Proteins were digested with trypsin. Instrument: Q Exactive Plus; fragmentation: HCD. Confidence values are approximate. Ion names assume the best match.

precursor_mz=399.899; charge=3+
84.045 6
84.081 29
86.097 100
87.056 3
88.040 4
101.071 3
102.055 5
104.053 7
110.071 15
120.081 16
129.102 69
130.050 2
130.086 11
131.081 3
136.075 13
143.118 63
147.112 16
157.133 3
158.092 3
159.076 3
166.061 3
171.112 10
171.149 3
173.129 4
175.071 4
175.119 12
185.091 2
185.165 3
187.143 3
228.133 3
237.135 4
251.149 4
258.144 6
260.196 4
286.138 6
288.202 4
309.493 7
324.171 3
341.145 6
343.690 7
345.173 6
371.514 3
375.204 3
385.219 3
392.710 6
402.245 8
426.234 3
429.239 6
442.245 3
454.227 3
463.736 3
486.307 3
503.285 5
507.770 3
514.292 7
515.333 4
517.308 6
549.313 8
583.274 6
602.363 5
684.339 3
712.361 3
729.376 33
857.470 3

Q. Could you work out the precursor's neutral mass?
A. (m/z − 1.00728) × 3 = 1196.675 Da.

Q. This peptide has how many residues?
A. 11 residues.

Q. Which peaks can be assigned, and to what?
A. 147.112 y(1), 503.285 y(4), 729.376 y(6), 857.470 y(7), 429.239 y(7) 2+, 514.292 y(9) 2+, 171.112 b(2), 228.133 b(3), 129.102 y(1)-H2O, 130.086 y(1)-NH3, 258.144 y(2)-H2O, 143.118 a(2), 341.145 internal-PEN, 454.227 internal-PENL, 583.274 internal-PENLE, 84.045 E-H2O immonium, 84.081 K-NH3 immonium, 86.097 L/I immonium, 87.056 N immonium, 102.055 E immonium

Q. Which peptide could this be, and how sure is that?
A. GLGLKPENLEK - 0.99

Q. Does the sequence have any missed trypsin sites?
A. None present.